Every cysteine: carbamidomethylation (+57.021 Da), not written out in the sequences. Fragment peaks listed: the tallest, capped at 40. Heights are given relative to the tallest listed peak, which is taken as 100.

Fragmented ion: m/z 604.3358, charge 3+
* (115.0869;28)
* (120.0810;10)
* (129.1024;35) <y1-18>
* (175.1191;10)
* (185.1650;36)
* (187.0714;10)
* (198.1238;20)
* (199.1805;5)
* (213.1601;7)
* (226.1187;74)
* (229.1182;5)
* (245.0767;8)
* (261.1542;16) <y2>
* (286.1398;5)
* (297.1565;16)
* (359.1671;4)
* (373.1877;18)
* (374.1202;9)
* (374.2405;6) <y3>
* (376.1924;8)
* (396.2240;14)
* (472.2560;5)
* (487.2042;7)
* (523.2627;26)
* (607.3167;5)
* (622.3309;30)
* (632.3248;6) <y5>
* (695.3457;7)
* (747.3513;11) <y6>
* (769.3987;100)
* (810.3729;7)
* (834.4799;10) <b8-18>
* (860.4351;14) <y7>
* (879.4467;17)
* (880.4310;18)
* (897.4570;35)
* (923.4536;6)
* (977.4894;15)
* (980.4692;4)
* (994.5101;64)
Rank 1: KVPQAVQTVIDEELNK
Assignment confidence: probable
Also possible: n/a
Theoretical neutral mass: 1809.9836 Da | Bonds covered: 5 of 15 | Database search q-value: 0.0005 | Observed mass: 1809.986 Da | Residues the ladder does not order: K1-V9, N15-K16

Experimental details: Species in the dataset: Spodoptera frugiperda and Trichoplusia ni. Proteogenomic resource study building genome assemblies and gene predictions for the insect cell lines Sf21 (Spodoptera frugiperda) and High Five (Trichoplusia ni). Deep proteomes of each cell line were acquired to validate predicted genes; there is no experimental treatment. Recorded for this sample: strain: Sf21; material: cells; extract: tryptic peptides, high pH reversed-phase prefractionated; method: MaxQuant Andromeda peak list, HCD FTMS. Cleavage enzyme: trypsin. The software merged each recognised isotope cluster into one peak at charge 1.